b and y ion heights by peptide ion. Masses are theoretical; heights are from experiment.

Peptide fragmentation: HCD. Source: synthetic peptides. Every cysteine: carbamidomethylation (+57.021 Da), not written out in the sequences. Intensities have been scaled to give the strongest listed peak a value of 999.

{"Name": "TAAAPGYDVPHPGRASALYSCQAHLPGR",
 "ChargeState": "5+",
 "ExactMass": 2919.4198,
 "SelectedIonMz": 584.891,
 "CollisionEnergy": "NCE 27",
 "peak_list": [[1038.021, 42, "y19 2+"], [989.495, 15, "y18 2+"], [920.965, 96, "y17 2+"], [869.428, 129, "y24 3+"], [837.077, 217, "y23 3+"], [818.069, 130, "y22 3+"], [778.432, 27, "y7"], [763.715, 199, "y21 3+"], [731.365, 15, "b15 2+"], [725.373, 182, "y20 3+"], [692.350, 884, "y19 3+"], [686.843, 14, "y12 2+"], [659.999, 84, "y18 3+"], [650.373, 66, "y6"], [617.796, 15, "b13 2+"], [614.313, 306, "y17 3+"], [594.783, 23, "y10 2+"], [579.336, 108, "y5"], [513.251, 28, "y9 2+"], [487.242, 8, "y13 3+"], [469.735, 18, "y8 2+"], [442.277, 96, "y4"], [412.219, 10, "b5"], [389.720, 16, "y7 2+"], [329.193, 220, "y3"], [325.690, 17, "y6 2+"], [315.166, 267, "b4"], [290.172, 49, "y5 2+"], [244.129, 999, "b3"], [232.140, 9, "y2"], [175.119, 31, "y1"], [173.092, 928, "b2"]]}

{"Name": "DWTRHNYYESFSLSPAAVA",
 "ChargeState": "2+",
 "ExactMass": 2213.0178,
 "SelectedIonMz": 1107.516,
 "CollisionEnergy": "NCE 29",
 "peak_list": [[1499.634, 73, "b11"], [1265.533, 118, "b9"], [1136.491, 101, "b8"], [1062.992, 398, "b18 2+"], [1013.458, 600, "b17 2+"], [977.940, 406, "b16 2+"], [973.427, 179, "b7"], [942.421, 186, "b15 2+"], [893.895, 999, "b14 2+"], [850.379, 172, "b13 2+"], [810.364, 117, "b6"], [793.837, 538, "b12 2+"], [750.321, 166, "b11 2+"], [696.321, 62, "b5"], [676.786, 183, "b10 2+"], [633.270, 134, "b9 2+"], [515.282, 186, "y6"], [428.250, 613, "y5"]]}

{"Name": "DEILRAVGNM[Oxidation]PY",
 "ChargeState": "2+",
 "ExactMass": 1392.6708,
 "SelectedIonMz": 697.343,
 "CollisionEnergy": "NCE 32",
 "peak_list": [[1149.609, 9, "y10"], [1115.551, 286, "b10"], [1036.524, 30, "y9"], [968.516, 235, "b9"], [923.440, 37, "y8"], [854.473, 64, "b8"], [797.452, 193, "b7"], [698.383, 71, "b6"], [696.302, 5, "y6"], [627.346, 60, "b5"], [597.234, 7, "y5"], [575.308, 6, "y10 2+"], [558.279, 77, "b10 2+"], [484.762, 21, "b9 2+"], [427.740, 6, "b8 2+"], [426.169, 61, "y3"], [399.229, 4, "b7 2+"], [358.161, 45, "b3"], [279.134, 999, "y2"], [245.077, 115, "b2"], [182.081, 30, "y1"]]}

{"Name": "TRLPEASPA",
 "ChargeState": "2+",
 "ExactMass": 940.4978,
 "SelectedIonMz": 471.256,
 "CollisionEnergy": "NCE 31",
 "peak_list": [[755.405, 574, "b7"], [684.356, 8, "y7"], [668.373, 138, "b6"], [597.336, 117, "b5"], [571.272, 1, "y6"], [468.293, 2, "b4"], [426.732, 11, "b8 2+"], [378.206, 18, "b7 2+"], [371.240, 38, "b3"], [334.690, 7, "b6 2+"], [299.171, 8, "b5 2+"], [274.140, 61, "y3"], [258.156, 28, "b2"], [187.108, 999, "y2"]]}

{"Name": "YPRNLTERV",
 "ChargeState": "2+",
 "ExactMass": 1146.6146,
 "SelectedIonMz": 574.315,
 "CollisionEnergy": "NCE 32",
 "peak_list": [[874.442, 822, "b7"], [745.399, 199, "b6"], [731.405, 578, "y6"], [644.352, 235, "b5"], [617.362, 167, "y5"], [531.267, 128, "b4"], [515.775, 999, "b8 2+"], [504.278, 174, "y4"], [492.783, 366, "y8 2+"], [444.257, 306, "y7 2+"], [417.224, 185, "b3"], [274.187, 444, "y2"], [261.123, 84, "b2"], [118.086, 100, "y1"]]}

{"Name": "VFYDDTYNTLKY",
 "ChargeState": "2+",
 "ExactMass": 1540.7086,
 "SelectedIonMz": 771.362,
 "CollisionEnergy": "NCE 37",
 "peak_list": [[1442.647, 26, "y11"], [1295.579, 169, "y10"], [1132.516, 193, "y9"], [1017.489, 115, "y8"], [902.462, 91, "y7"], [801.414, 90, "y6"], [638.351, 194, "y5"], [525.234, 15, "b4"], [524.308, 183, "y4"], [423.260, 174, "y3"], [410.207, 20, "b3"], [310.176, 999, "y2"], [247.144, 992, "b2"], [182.081, 69, "y1"]]}

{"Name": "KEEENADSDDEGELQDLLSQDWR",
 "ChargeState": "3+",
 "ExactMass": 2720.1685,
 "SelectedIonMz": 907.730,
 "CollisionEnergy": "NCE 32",
 "peak_list": [[1561.614, 70, "b14"], [1459.718, 23, "y12"], [1448.530, 310, "b13"], [1319.487, 102, "b12"], [1273.654, 97, "y10"], [1262.465, 160, "b11"], [1160.569, 366, "y9"], [1133.423, 175, "b10"], [1032.511, 608, "y8"], [1018.396, 101, "b9"], [917.484, 315, "y7"], [903.369, 74, "b8"], [902.853, 34, "b16 2+"], [816.337, 190, "b7"], [804.400, 642, "y6"], [781.310, 57, "b14 2+"], [724.768, 57, "b13 2+"], [701.310, 120, "b6"], [691.316, 999, "y5"], [660.247, 53, "b12 2+"], [631.736, 31, "b11 2+"], [630.273, 68, "b5"], [604.284, 180, "y4"], [567.215, 26, "b10 2+"], [516.230, 75, "b4"], [476.225, 139, "y3"], [387.187, 46, "b3"], [361.198, 834, "y2"], [258.145, 28, "b2"], [175.119, 185, "y1"]]}

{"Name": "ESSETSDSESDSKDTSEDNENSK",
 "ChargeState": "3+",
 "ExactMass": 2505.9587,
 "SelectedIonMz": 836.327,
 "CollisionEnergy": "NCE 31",
 "peak_list": [[1353.576, 284, "y12"], [1138.449, 474, "y10"], [1037.912, 513, "y19 2+"], [1023.423, 330, "y9"], [987.388, 999, "y18 2+"], [943.872, 720, "y17 2+"], [922.375, 310, "y8"], [886.359, 298, "y16 2+"], [842.843, 213, "y15 2+"], [836.819, 302, "b16 2+"], [778.321, 352, "y14 2+"], [677.292, 221, "y12 2+"], [591.273, 452, "y5"], [348.188, 348, "y3"], [304.114, 282, "b3"], [217.082, 704, "b2"]]}